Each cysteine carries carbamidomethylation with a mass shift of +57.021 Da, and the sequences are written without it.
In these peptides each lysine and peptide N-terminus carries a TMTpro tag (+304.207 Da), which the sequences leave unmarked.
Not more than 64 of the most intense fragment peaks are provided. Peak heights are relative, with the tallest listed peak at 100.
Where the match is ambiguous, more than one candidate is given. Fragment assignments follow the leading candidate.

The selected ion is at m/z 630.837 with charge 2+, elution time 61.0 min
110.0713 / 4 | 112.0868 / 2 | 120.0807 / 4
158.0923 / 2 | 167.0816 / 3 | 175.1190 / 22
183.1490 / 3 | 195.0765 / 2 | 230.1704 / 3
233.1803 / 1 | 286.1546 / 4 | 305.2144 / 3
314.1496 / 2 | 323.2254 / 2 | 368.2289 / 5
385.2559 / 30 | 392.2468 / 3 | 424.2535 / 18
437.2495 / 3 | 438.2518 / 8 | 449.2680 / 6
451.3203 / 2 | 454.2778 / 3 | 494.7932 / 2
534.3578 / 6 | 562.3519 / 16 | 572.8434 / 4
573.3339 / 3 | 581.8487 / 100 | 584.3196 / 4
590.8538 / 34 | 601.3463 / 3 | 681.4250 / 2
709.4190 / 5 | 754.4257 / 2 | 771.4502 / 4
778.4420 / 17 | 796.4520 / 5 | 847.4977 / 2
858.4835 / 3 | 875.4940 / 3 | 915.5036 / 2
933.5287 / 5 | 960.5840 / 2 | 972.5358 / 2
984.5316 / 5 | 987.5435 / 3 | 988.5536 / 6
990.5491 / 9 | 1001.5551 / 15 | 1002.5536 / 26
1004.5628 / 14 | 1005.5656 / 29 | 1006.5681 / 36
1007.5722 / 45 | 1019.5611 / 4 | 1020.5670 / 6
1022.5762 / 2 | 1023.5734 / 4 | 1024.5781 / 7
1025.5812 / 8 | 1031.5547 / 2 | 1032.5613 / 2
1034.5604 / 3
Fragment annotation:
m/z 175.1190: y1 +R
m/z 385.2559: y3 +PI
m/z 392.2468: b1 +S
m/z 449.2680: b2 +G
m/z 562.3519: b3 +L
m/z 709.4190: b4 +F
m/z 158.0923: y1-NH3
m/z 368.2289: y3-NH3
m/z 454.2778: y4-H3PO4
m/z 601.3463: y5-H3PO4
m/z 771.4502: y7-H3PO4
m/z 778.4420: b5-H3PO4
m/z 875.4940: b6-H3PO4
m/z 534.3578: a3
m/z 681.4250: a4
m/z 581.8487: parent-H3PO4^2
m/z 112.0868: imm. R-NH3
m/z 120.0807: imm. F
m/z 305.2144: whole tag
Peptide: SGLFS(+79.97)PIR
Confidence in the match: 0.99
Mods: phosphorylation on S5
Chemical formula: C48[13C]7H91N12[15N]2O17P
Calculated mass: 1259.6600 Da
Explained intensity: 40%
Cleavages seen: 6 of 7
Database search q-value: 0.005
Source protein: A-kinase anchor protein 11 (AKAP11, Q9UKA4)
Position in protein: 444-451
Neutral mass: 1259.659 Da
Termini: one end was not made by the enzyme
Stretches of unproven order: P6-I7

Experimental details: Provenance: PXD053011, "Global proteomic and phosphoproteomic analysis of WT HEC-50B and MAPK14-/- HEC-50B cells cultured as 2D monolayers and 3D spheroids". Sample source (organism): Homo sapiens. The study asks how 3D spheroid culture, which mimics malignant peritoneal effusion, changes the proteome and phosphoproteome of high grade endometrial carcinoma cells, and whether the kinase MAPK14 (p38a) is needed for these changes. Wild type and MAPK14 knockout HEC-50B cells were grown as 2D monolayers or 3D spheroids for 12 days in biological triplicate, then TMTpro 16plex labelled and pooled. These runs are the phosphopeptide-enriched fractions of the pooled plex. Conditions of this sample: strain: HEC-50B; material: cells; time: 12 days culture; extract: phosphopeptides (Fe-NTA enrichment); mixed conditions: wild type and MAPK14 knockout, 2D monolayer and 3D spheroid; fraction: 1. The enzyme used for digestion was trypsin. Acquired on Orbitrap Exploris 480 with HCD.